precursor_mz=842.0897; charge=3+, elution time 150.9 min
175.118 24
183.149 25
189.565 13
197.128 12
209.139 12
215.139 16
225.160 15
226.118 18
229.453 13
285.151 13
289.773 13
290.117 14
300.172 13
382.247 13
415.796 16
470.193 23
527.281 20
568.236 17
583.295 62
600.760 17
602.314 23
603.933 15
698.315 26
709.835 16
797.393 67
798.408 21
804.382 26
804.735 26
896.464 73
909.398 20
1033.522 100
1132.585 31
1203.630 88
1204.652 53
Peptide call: LPPQEDLNDWIAVHVVDFFNR 0.90
PTMs: none; Calculated monoisotopic mass: 2523.2547 Da; Precursor error: -2.9 ppm; Cleavages seen: 8 of 20; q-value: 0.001; From protein: MOB kinase activator 3B (MEDL_39589, A0A8S3TBP0); Precursor neutral mass: 2523.247 Da
Ions assigned:
175.118  y1
183.149  a2
226.118  int. PQ
300.172  int. WI
583.295  y4
602.314  y10^2
698.315  y5
797.393  y6
896.464  y7
1033.522  y8
1132.585  y9
1203.630  y10

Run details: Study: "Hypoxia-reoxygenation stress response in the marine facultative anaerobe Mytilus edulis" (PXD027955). organism=Mytilus edulis. Experimental condition: material: digestive gland mitochondria; extract: phosphoprotein enrichment; treatment: normoxic control. Protease: trypsin. Spectra were acquired on Q Exactive.